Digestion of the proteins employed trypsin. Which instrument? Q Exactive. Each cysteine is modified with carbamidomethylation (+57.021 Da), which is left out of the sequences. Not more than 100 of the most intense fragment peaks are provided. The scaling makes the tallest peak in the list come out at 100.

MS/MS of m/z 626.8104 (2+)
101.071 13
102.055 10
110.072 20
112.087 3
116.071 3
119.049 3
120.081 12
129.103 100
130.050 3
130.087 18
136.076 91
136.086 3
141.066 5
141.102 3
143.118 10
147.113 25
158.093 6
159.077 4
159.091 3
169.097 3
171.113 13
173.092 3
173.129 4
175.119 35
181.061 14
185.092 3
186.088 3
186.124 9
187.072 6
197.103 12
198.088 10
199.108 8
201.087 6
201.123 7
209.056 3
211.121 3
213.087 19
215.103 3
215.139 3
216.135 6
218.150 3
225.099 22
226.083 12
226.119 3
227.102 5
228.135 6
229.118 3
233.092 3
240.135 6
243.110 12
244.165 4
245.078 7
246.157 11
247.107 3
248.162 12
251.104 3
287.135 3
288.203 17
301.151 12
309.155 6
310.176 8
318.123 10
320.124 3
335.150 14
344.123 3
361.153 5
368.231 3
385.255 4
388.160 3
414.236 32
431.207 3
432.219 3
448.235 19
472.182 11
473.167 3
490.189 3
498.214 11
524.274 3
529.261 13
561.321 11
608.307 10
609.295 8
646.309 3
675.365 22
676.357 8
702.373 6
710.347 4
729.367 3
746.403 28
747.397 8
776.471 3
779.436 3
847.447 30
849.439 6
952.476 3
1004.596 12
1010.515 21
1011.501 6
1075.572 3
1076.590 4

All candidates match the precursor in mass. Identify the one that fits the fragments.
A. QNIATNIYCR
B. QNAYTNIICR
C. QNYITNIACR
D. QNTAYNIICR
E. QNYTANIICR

E, peptide QNYTANIICR.

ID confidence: 99%
Marked peaks:
* 175.12 = y1
* 335.15 = y2
* 448.24 = y3
* 561.32 = y4
* 675.37 = y5
* 746.40 = y6
* 847.45 = y7
* 1010.52 = y8
* 243.11 = b2
* 158.09 = y1-17
* 318.12 = y2-17
* 431.21 = y3-17
* 729.37 = y6-17
* 225.10 = b2-18
* 226.08 = b2-17
* 388.16 = b3-18
* 490.19 = b4-17
* 101.07 = a1
* 287.14 = int(TAN)
* 112.09 = Imm-R-17
* 136.08 = Imm-Y